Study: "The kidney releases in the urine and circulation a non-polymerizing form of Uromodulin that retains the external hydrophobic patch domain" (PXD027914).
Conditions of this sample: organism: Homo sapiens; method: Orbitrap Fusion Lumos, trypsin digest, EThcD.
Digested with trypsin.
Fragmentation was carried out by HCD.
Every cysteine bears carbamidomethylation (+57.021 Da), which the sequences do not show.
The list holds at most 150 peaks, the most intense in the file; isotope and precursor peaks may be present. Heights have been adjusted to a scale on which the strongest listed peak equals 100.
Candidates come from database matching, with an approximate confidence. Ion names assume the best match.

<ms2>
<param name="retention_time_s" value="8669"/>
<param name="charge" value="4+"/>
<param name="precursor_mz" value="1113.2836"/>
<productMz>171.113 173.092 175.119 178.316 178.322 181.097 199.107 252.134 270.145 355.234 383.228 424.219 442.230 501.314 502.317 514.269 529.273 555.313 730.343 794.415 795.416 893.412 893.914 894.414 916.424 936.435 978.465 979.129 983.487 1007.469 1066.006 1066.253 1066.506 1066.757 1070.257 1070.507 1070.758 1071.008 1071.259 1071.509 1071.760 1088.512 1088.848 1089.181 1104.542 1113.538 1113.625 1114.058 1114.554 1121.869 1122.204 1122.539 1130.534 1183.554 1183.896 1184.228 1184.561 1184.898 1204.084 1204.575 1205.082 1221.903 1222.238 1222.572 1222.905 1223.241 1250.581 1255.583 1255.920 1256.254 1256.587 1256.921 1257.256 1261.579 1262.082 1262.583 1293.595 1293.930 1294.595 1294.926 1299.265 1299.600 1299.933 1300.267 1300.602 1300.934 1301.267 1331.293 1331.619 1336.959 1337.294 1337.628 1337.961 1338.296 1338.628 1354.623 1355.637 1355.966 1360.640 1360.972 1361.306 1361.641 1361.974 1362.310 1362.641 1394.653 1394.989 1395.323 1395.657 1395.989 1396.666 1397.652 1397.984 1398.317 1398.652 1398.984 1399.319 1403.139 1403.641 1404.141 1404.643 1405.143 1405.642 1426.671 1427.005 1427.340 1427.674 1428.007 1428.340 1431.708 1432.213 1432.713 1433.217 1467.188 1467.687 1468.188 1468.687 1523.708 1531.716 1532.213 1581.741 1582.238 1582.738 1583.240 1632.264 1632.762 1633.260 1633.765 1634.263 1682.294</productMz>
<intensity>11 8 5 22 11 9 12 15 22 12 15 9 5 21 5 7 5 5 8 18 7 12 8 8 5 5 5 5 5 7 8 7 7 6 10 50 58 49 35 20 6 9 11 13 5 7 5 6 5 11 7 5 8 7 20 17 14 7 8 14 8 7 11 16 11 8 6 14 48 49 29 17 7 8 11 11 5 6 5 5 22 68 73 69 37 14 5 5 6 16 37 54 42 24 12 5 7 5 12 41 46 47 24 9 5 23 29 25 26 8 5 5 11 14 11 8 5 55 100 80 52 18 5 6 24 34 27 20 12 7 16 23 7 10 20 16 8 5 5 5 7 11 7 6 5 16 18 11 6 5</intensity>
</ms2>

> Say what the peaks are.
  175.119 y1 +R
  501.314 y5
  983.487 y9
  893.412 y15^2
  1007.469 y17^2 +LD
  1130.534 y19^2 +FV
  1261.579 y21^2 +DF
  1354.623 y23^2 +AD
  1403.139 y24^2 +P
  1467.188 y25^2 +K
  978.465 y25^3
  1581.741 y27^2 +TQ
  1632.264 y28^2 +T
  1183.554 y30^3 +WV
  1221.903 y31^3 +D
  1255.583 y32^3 +T
  1299.265 y33^3 +M
  1336.959 y34^3 +I
  1360.640 y35^3 +A
  1426.671 y37^3 +PT
  1070.257 y37^4
  173.092 b2 +TA
  270.145 b3 +P
  442.230 b5 +TA
  555.313 b6 +I
  1088.512 b10
  252.134 b3-18
  424.219 b5-18
  171.113 int GI
  181.097 int PT-18
  199.107 int PT
  383.228 int PTAI
  514.269 int PTAIM
  502.317 y5 iso1
  893.914 y15^2 iso1
  894.414 y15^2 iso2
  1070.507 y37^4 iso1
  1070.758 y37^4 iso2
  1071.008 y37^4 iso3
  1183.896 y30^3 iso1
  1184.228 y30^3 iso2
  1184.561 y30^3 iso3
  1222.238 y31^3 iso1
  1222.572 y31^3 iso2
  1222.905 y31^3 iso3
  1255.920 y32^3 iso1
  1256.254 y32^3 iso2
  1256.587 y32^3 iso3
  1262.082 y21^2 iso1
  1262.583 y21^2 iso2
  1299.600 y33^3 iso1
  1299.933 y33^3 iso2
  1300.267 y33^3 iso3
  1337.294 y34^3 iso1
  1337.628 y34^3 iso2
  1337.961 y34^3 iso3
  1360.972 y35^3 iso1
  1361.306 y35^3 iso2
  1361.641 y35^3 iso3
  1403.641 y24^2 iso1
  1404.141 y24^2 iso2
  1404.643 y24^2 iso3
  1427.005 y37^3 iso1
  1427.340 y37^3 iso2
  1427.674 y37^3 iso3
  1467.687 y25^2 iso1
  1468.188 y25^2 iso2
  1468.687 y25^2 iso3
  1582.238 y27^2 iso1
  1582.738 y27^2 iso2
  1583.240 y27^2 iso3
  1632.762 y28^2 iso1
  1633.260 y28^2 iso2
  1633.765 y28^2 iso3

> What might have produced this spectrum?
TAPTAIMTDWVTTQKPADDFFVLDECELRDTHEDGGIVR
Estimated confidence: very strong, 99%
Other candidates: none